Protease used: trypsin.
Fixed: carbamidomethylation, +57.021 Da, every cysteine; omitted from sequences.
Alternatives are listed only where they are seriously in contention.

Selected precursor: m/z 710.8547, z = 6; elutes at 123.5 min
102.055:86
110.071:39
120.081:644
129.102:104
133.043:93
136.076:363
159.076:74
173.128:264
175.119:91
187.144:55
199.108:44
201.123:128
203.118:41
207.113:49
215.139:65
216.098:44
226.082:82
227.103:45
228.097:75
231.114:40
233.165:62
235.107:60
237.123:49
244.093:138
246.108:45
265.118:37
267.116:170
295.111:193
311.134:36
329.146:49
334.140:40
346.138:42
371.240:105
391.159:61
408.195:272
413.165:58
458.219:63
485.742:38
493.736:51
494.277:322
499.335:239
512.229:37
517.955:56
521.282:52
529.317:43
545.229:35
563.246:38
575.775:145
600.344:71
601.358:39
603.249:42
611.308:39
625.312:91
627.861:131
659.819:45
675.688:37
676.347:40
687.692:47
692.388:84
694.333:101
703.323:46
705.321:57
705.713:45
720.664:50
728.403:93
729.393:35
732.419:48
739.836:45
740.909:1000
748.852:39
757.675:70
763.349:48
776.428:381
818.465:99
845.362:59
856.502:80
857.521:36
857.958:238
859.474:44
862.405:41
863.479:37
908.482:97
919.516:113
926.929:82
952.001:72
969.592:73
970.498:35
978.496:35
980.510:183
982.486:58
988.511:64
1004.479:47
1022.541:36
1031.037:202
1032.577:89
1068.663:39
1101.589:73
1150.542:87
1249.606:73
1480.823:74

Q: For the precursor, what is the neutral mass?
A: 4259.085 Da, from (m/z − 1.00728) × 6.

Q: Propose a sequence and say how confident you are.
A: M(+15.99)FIIDKVDGDVCSLNEFSITGSTYAPEGEVLKNDKPVR 99%

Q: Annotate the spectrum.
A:
740.909,y(13)++
120.081,imm. F
776.428,y(14)++
136.076,imm. Y
494.277,y(13)+++
408.195,b(3)
173.128,internal SL-CO
499.335,y(4)
857.958,y(15)++
1031.037,y(19)++
295.111,b(2)
980.510,y(18)++
267.116,a(2)
575.775,b(10)++
244.093,internal NE
627.861,y(11)++
201.123,internal SL
371.240,y(3)
908.482,y(16)++
133.043,imm. C(cam)
728.403,y(6)
625.312,b(11)++
175.119,y(1)
1150.542,b(10)
102.055,imm. E
692.388,y(12)++
926.929,b(16)++
226.082,internal NE-H2O
856.502,y(7)
228.097,internal TGS-H2O
159.076,internal TG
1480.823,y(13)
969.592,y(8)
1249.606,b(11)
952.001,y(17)++
215.139,internal IT
391.159,internal NEF
235.107,internal FS
413.165,internal PEGE
705.321,b(12)++
517.955,y(14)+++
187.144,internal IT-CO
521.282,b(4)
207.113,internal FS-CO
237.123,internal TY-CO
687.692,y(19)+++
227.103,internal PE
246.108,internal TGS
739.836,b(13)-H2O++
199.108,internal PE-CO
216.098,internal NE-CO
862.405,b(15)++
231.114,b(2)-CH4SO
1068.663,y(9)
748.852,b(13)++
265.118,internal TY
863.479,b(7)
978.496,b(8)
Likely interfering peptide: STTLRVDQSILTGESVSVIK [z=3] - y(8) 818.465, y(9) 919.516, b(9) 988.511, b(10) 1101.589